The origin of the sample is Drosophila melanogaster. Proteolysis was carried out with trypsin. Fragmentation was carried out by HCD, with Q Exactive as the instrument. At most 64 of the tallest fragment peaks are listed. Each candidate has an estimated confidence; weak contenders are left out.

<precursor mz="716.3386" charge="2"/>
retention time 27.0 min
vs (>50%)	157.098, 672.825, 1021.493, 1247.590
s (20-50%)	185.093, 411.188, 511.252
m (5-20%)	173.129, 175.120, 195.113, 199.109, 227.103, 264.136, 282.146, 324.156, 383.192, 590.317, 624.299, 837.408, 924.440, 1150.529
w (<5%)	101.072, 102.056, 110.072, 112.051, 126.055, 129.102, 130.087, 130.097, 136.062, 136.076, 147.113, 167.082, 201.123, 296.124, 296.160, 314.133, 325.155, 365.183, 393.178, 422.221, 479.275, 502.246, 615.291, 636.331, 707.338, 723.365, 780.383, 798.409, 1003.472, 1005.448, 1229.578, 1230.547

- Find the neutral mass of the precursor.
  Take the m/z, subtract 1.00728, multiply what remains by 2, and you get 1430.663 Da.

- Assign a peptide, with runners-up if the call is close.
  {"SPPEPSGGSSSSSLR": "99%"}

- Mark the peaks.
  y11 at 1021.493, a2 at 157.098, y13 at 1247.590, y14(2+) at 672.825, b2 at 185.093, b4 at 411.188, y11(2+) at 511.252, internal PE at 227.103, b3 at 282.146, internal PPE at 324.156, y12 at 1150.529, y9 at 837.408, internal PE-CO at 199.109, y10 at 924.440, a4 at 383.192, b3-H2O at 264.136, y1 at 175.120, internal SL-CO at 173.129, y13(2+) at 624.299, internal PP at 195.113, b4-H2O at 393.178, y8 at 780.383, internal SL at 201.123, b2-H2O at 167.082, y11-H2O(2+) at 502.246, y13-H2O at 1229.578, immonium E at 102.056, y6 at 636.331, precursor-H2O(2+) at 707.338, internal EPS at 314.133, y13-H2O(2+) at 615.291, internal EPS-H2O at 296.124, y7 at 723.365

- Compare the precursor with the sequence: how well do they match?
  Calc. m/z 716.3392, error -0.8 ppm.